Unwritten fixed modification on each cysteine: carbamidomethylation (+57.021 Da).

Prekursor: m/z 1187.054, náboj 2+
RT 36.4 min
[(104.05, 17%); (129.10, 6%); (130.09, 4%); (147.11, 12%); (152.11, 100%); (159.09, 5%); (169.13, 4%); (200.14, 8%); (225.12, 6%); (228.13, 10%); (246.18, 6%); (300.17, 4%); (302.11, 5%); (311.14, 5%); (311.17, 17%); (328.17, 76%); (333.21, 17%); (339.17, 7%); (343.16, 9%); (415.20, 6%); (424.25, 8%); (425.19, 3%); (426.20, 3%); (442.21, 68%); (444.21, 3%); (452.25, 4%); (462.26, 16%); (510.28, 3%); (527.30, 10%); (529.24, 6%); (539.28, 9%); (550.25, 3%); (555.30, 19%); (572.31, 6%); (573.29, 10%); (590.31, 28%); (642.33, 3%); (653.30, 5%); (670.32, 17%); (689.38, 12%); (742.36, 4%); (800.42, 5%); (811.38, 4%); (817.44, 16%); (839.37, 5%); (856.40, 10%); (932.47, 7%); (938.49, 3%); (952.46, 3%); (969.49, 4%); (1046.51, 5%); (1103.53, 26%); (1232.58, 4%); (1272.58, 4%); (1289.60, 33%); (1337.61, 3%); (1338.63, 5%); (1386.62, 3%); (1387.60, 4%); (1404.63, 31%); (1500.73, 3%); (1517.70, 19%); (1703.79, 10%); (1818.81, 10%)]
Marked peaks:
  147.11 y1
  246.18 y2
  333.21 y3
  462.26 y4
  590.31 y5
  689.38 y6
  817.44 y7
  932.47 y8
  1046.51 y9
  1103.53 y10
  1232.58 y11
  1289.60 y12
  1404.63 y13
  1517.70 y14
  1703.79 y15
  1818.81 y16
  328.17 b2
  442.21 b3
  555.30 b4
  670.32 b5
  856.40 b6
  969.49 b7
  129.10 y1-H2O
  130.09 y1-NH3
  572.31 y5-H2O
  573.29 y5-NH3
  800.42 y7-NH3
  1272.58 y12-NH3
  1386.62 y13-H2O
  1387.60 y13-NH3
  311.14 b2-NH3
  425.19 b3-NH3
  653.30 b5-NH3
  839.37 b6-NH3
  952.46 b7-NH3
  300.17 a2
  527.30 a4
  642.33 a5
  200.14 internal-NI-CO
  228.13 internal-NI
  302.11 internal-DW
  311.17 internal-K[+68.0262]N
  343.16 internal-NID
  415.20 internal-IDW
  424.25 internal-K[+68.0262]NI
  444.21 internal-VQES
  529.24 internal-NIDW
  539.28 internal-K[+68.0262]NID
  104.05 M immonium
  159.09 W immonium
Sequence: MK[+68.0262]NIDWLDGEGNDQVQESVK
ID confidence: 99%
Not ruled out: none close
PTMs: crotonylation on K2
Monoisotopic mass: 2372.0954 Da
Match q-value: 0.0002
Order not fixed by the main ion series: M1-K2

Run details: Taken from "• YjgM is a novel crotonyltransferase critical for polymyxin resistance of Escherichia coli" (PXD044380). The sample material stems from Escherichia coli. The sample: material: whole-cell protein; genotype: wild type; extract: crotonyl-lysine peptide enrichment. The peptides come from proteins digested with trypsin. MS2 spectra: HCD, acquired on Q Exactive.